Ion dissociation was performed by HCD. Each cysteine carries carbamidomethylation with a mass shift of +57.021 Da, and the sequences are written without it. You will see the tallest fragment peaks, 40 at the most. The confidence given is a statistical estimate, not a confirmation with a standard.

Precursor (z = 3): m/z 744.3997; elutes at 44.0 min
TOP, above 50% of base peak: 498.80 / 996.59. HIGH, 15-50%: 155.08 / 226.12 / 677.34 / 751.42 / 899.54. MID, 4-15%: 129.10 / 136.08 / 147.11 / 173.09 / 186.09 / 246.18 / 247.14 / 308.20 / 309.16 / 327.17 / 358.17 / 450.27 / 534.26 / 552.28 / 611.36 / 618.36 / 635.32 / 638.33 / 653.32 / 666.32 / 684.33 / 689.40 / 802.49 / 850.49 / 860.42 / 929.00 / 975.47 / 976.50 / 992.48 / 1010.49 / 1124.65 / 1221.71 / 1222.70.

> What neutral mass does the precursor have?
2230.177 Da, found by subtracting 1.00728 from the m/z and multiplying the difference by 3.

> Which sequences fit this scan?
ATGQPGTAPAGTPGAPPLAGMAIVK
Confidence: 99%
Runners-up: none

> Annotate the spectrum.
y1 147.11, y2 246.18, y6 618.36, y7 689.40, y8 802.49, y9 899.54, y9(2+) 450.27, y10 996.59, y10(2+) 498.80, y12 1124.65, y13 1221.71, y13(2+) 611.36, b2 173.09, b4 358.17, b8 684.33, b12 1010.49, y1-H2O 129.10, y21-NH3(2+) 929.00, b2-H2O 155.08, b8-H2O 666.32, b12-H2O 992.48, int(GQ) 186.09, int(QP) 226.12, int(PPL) 308.20, int(PGTA) 327.17

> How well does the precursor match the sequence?
Expected m/z 744.3999; deviation -0.3 ppm.

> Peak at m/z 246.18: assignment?
m/z 246.18 is labelled y2, which refers to the last 2 residues (VK), charge 1+.

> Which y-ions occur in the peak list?
y1, y2, y6, y7, y8, y9, y10, y12 and y13.